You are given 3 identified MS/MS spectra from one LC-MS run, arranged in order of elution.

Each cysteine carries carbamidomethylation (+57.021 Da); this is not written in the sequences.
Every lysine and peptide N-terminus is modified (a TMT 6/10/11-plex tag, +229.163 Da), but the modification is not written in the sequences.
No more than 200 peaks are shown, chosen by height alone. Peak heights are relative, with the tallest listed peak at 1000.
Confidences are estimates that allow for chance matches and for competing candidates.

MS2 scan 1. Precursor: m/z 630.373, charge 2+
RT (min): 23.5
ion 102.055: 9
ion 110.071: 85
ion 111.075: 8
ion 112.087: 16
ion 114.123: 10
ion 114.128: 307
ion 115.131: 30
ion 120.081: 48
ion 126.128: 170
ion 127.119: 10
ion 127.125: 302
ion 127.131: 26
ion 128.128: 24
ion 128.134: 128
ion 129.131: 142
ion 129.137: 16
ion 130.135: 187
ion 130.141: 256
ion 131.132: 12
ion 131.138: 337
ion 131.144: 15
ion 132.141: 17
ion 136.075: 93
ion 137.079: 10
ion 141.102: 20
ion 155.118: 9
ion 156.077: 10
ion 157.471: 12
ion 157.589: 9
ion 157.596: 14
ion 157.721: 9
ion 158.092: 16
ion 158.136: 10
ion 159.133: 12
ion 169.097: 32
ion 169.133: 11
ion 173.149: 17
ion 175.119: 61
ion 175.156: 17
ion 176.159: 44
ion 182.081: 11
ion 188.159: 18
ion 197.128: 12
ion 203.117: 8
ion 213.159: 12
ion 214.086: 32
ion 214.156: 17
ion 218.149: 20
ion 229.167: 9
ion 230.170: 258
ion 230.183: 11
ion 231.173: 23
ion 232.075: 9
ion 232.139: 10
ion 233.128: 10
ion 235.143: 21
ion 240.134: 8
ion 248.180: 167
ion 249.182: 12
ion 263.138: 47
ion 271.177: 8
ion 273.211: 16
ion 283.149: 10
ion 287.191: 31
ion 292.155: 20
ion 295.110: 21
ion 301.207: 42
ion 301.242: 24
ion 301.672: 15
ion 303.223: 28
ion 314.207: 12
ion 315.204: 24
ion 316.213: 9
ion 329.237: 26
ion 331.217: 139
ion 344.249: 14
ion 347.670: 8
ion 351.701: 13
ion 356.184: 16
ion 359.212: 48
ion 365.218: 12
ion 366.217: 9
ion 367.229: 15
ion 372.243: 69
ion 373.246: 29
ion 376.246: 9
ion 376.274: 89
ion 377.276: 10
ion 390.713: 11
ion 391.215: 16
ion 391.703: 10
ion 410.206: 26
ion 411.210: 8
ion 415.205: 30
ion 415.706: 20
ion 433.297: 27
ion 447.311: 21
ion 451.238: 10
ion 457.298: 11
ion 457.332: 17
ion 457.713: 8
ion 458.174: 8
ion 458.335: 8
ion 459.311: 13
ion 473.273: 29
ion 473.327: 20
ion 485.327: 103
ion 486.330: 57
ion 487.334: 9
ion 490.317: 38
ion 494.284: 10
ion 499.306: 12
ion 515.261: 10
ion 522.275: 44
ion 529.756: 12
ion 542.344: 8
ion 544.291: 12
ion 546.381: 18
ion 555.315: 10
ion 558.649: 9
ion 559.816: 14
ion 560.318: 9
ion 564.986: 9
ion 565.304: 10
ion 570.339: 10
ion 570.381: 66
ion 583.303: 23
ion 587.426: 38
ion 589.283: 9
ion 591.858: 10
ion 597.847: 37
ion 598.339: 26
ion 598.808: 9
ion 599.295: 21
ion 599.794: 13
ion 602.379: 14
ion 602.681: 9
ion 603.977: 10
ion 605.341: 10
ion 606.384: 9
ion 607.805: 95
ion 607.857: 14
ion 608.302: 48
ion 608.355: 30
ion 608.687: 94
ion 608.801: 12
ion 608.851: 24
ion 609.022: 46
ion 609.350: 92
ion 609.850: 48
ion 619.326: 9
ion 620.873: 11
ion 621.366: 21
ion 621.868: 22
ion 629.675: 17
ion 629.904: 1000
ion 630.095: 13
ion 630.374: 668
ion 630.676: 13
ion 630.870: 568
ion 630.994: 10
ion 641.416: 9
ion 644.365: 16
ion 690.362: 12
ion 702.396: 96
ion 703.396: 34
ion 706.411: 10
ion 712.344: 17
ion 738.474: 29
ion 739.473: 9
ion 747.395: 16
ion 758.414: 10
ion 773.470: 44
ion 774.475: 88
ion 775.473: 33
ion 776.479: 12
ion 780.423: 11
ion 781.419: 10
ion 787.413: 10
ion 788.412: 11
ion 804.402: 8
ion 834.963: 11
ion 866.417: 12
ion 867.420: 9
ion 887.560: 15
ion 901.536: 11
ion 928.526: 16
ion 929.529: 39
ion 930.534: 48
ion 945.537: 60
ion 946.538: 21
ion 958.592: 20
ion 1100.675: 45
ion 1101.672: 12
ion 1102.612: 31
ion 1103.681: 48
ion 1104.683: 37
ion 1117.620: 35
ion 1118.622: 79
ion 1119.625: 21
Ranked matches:
1. EYPAPPK - high
Peaks accounted for: 376.274 [y1]; 473.327 [y2]; 570.381 [y3]; 641.416 [y4]; 738.474 [y5]; 901.536 [y6]; 359.212 [b1]; 522.275 [b2]; 619.326 [b3]; 690.362 [b4]; 787.413 [b5]; 331.217 [a1]; 494.284 [a2]; 621.366 [precursor-H2O²⁺]; 630.374 [precursor²⁺]; 102.055 [imm. E]; 136.075 [imm. Y]; 230.170 [cleaved tag]; 126.128 [reporter ion]; 127.119 [reporter ion]; 127.125 [reporter ion]; 127.131 [reporter ion]; 128.128 [reporter ion]; 128.134 [reporter ion]; 129.131 [reporter ion]; 129.137 [reporter ion]; 130.135 [reporter ion]; 130.141 [reporter ion]; 131.132 [reporter ion]; 131.138 [reporter ion]; 131.144 [reporter ion]; 132.141 [reporter ion 13C]; 137.079 [imm. Y 13C]; 231.173 [cleaved tag 13C]; 377.276 [y1 13C]; 621.868 [precursor-H2O²⁺ 13C]; 630.870 [precursor²⁺ 13C]; 739.473 [y5 13C]

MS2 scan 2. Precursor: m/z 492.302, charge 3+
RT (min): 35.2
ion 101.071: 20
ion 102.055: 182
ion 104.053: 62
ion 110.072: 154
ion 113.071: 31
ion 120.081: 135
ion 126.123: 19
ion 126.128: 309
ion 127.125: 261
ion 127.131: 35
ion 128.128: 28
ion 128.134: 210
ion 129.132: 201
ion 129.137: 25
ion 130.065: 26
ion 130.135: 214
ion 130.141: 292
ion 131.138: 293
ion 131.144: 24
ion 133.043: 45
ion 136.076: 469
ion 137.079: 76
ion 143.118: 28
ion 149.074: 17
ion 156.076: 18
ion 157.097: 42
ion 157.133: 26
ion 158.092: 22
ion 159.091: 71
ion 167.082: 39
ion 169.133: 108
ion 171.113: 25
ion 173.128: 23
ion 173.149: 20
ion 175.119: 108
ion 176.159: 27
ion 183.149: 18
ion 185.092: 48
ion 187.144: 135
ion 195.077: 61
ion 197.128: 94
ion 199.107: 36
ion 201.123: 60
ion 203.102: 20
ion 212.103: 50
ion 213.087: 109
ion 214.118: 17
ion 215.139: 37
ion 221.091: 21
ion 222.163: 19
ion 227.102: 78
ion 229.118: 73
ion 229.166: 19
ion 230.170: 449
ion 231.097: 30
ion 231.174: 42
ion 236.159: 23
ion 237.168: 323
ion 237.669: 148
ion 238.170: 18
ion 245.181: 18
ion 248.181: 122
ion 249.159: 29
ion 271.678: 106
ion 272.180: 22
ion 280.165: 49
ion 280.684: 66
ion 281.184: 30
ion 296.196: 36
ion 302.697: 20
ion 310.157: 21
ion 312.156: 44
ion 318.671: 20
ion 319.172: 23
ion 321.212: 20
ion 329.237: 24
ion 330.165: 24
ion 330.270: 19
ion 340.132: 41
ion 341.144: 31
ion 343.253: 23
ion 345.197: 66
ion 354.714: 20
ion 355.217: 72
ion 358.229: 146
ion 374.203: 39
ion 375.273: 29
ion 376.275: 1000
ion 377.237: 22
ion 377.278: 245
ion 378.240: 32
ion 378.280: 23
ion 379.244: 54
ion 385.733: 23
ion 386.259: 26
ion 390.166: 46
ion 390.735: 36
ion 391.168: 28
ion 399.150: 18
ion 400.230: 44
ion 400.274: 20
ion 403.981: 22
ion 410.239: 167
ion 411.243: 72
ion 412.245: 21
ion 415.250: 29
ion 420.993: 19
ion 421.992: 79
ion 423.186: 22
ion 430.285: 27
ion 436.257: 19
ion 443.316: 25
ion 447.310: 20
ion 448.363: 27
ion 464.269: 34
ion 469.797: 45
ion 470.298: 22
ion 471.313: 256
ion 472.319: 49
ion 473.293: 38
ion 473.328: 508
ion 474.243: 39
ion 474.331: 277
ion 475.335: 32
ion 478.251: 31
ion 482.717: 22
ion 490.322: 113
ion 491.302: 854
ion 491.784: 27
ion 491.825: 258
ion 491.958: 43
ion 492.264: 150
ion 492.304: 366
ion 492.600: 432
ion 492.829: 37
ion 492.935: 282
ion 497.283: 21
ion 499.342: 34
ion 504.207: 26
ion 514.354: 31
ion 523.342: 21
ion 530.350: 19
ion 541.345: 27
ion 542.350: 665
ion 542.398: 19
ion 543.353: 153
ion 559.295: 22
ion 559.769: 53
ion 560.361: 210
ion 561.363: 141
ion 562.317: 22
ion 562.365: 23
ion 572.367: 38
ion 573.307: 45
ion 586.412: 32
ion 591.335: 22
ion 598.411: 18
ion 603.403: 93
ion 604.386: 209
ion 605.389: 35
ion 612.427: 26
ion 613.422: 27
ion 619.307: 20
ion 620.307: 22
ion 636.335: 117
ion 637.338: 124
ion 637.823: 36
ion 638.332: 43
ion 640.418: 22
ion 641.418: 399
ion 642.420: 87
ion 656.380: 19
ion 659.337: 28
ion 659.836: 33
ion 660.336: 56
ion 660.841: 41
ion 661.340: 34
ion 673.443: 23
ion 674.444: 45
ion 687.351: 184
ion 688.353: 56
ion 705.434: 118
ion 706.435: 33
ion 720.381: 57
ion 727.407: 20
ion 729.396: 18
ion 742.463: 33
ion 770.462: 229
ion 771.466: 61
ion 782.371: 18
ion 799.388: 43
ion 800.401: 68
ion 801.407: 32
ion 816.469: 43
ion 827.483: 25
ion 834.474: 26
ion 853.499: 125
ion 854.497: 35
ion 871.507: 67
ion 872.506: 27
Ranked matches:
1. QLAVETLDK - high
Peaks accounted for: 376.275 [y1]; 604.386 [y3]; 302.697 [y3²⁺]; 705.434 [y4]; 834.474 [y5]; 358.229 [b1]; 471.313 [b2]; 542.350 [b3]; 641.418 [b4]; 770.462 [b5]; 871.507 [b6]; 473.293 [y2-H2O]; 816.469 [y5-H2O]; 853.499 [b6-H2O]; 443.316 [a2]; 514.354 [a3]; 613.422 [a4]; 742.463 [a5]; 492.304 [precursor³⁺]; 312.156 [int VET-H2O]; 330.165 [int VET]; 101.071 [imm. Q]; 102.055 [imm. E]; 230.170 [cleaved tag]; 126.123 [reporter ion]; 126.128 [reporter ion]; 127.125 [reporter ion]; 127.131 [reporter ion]; 128.128 [reporter ion]; 128.134 [reporter ion]; 129.132 [reporter ion]; 129.137 [reporter ion]; 130.135 [reporter ion]; 130.141 [reporter ion]; 131.138 [reporter ion]; 131.144 [reporter ion]; 231.174 [cleaved tag 13C]; 377.278 [y1 13C]; 378.280 [y1 13C2]; 472.319 [b2 13C]; 543.353 [b3 13C]; 605.389 [y3 13C]; 642.420 [b4 13C]; 706.435 [y4 13C]; 771.466 [b5 13C]; 854.497 [b6-H2O 13C]; 872.506 [b6 13C]

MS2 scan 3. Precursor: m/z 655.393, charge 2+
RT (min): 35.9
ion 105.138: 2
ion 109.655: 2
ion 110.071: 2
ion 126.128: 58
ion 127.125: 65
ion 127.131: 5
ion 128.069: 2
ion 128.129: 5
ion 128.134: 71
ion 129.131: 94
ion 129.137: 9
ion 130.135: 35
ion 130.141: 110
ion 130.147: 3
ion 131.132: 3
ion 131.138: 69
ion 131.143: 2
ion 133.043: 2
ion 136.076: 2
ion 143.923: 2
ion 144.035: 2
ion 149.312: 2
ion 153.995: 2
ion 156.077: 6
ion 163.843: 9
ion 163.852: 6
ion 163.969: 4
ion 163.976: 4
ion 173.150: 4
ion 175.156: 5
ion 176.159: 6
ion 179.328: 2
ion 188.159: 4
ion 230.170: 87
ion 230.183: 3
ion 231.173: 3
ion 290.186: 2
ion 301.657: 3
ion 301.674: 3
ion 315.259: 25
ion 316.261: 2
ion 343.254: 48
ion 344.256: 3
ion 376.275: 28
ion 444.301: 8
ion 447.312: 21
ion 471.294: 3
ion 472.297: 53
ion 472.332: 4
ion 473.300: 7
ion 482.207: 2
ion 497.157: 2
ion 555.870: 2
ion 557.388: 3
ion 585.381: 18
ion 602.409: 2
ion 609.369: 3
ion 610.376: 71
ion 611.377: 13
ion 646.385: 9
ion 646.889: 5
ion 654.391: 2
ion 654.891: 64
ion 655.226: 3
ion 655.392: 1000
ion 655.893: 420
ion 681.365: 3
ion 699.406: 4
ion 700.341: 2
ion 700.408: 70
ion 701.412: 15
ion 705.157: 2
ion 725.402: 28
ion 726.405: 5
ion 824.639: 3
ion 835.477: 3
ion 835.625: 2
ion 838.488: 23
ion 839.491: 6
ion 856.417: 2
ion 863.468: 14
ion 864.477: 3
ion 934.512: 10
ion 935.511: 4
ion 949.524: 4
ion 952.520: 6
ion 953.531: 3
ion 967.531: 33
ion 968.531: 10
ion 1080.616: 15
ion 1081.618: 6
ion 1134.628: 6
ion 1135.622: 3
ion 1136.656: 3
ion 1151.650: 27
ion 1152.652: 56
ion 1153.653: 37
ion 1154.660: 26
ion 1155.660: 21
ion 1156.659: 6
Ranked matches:
1. IEIDYAK - high
Peaks accounted for: 376.275 [y1]; 447.312 [y2]; 610.376 [y3]; 725.402 [y4]; 838.488 [y5]; 967.531 [y6]; 343.254 [b1]; 472.297 [b2]; 585.381 [b3]; 700.408 [b4]; 863.468 [b5]; 934.512 [b6]; 949.524 [y6-H2O]; 315.259 [a1]; 444.301 [a2]; 557.388 [a3]; 835.477 [a5]; 646.385 [precursor-H2O²⁺]; 655.392 [precursor²⁺]; 136.076 [imm. Y]; 230.170 [cleaved tag]; 126.128 [reporter ion]; 127.125 [reporter ion]; 127.131 [reporter ion]; 128.129 [reporter ion]; 128.134 [reporter ion]; 129.131 [reporter ion]; 129.137 [reporter ion]; 130.135 [reporter ion]; 130.141 [reporter ion]; 130.147 [reporter ion]; 131.132 [reporter ion]; 131.138 [reporter ion]; 131.143 [reporter ion]; 231.173 [cleaved tag 13C]; 316.261 [a1 13C]; 344.256 [b1 13C]; 473.300 [b2 13C]; 611.377 [y3 13C]; 646.889 [precursor-H2O²⁺ 13C]; 655.893 [precursor²⁺ 13C]; 701.412 [b4 13C]; 726.405 [y4 13C]; 839.491 [y5 13C]; 864.477 [b5 13C]; 935.511 [b6 13C]; 968.531 [y6 13C]

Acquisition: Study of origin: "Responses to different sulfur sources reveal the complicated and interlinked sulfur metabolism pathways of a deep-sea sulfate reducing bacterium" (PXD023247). The biological material was derived from Oceanidesulfovibrio marinus. Sample conditions: run type: fraction series; strain: CS1; material: cells. Proteins were cut into peptides with trypsin. These are HCD spectra acquired on Q Exactive Plus.